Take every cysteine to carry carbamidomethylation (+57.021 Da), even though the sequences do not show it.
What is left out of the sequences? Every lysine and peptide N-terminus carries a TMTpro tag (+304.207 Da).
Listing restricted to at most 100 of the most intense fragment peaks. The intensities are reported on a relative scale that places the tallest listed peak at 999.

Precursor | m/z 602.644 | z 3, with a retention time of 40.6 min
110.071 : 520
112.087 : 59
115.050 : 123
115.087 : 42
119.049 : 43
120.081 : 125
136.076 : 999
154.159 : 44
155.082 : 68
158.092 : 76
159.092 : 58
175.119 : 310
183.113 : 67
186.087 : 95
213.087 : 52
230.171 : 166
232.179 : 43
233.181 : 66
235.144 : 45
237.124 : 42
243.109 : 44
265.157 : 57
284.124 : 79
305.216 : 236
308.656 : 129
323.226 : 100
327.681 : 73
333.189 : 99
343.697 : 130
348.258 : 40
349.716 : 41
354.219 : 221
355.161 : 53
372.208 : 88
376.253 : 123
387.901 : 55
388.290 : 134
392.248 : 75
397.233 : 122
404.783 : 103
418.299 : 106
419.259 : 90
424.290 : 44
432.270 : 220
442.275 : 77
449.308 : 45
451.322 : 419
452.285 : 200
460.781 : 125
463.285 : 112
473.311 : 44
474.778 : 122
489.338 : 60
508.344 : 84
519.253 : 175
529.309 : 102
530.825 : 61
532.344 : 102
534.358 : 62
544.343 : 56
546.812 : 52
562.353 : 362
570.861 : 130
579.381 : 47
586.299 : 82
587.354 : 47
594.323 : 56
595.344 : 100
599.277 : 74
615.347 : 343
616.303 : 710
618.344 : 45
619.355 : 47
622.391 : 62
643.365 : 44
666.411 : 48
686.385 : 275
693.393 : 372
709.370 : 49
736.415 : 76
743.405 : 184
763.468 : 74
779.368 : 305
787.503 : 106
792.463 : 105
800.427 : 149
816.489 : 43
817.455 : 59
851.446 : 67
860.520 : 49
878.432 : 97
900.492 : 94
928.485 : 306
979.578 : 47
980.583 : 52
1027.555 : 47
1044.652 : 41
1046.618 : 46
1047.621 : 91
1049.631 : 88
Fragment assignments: 112.087 -> imm R-NH3; 120.081 -> imm F; 136.076 -> imm Y; 158.092 -> y1-NH3; 175.119 -> y1; 186.087 -> int(AGG); 243.109 -> int(GGQ); 284.124 -> int(PGE); 305.216 -> intact tag; 308.656 -> y6++; 333.189 -> y3; 355.161 -> int(PGEA); 424.290 -> a1; 452.285 -> b1; 519.253 -> y5; 587.354 -> a2; 599.277 -> y6-NH3; 615.347 -> b2; 616.303 -> y6; 686.385 -> b3; 743.405 -> b4; 779.368 -> y7; 800.427 -> b5; 878.432 -> y8; 900.492 -> a6; 928.485 -> b6; 1027.555 -> b7
Candidate sequences:
* FYAGGQVYPGEASR (99%)
PTMs: only the fixed ones; Calculated mass: 1804.9069 Da; Matched intensity: 43%; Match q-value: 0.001; Protein's organism: Homo sapiens; Measured neutral mass: 1804.910 Da

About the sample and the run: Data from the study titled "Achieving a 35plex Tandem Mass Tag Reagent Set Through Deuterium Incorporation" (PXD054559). Origin (species): Homo sapiens. Recorded for this sample: material: cells. Enzymatic digestion was performed using trypsin. Fragmentation mode: HCD.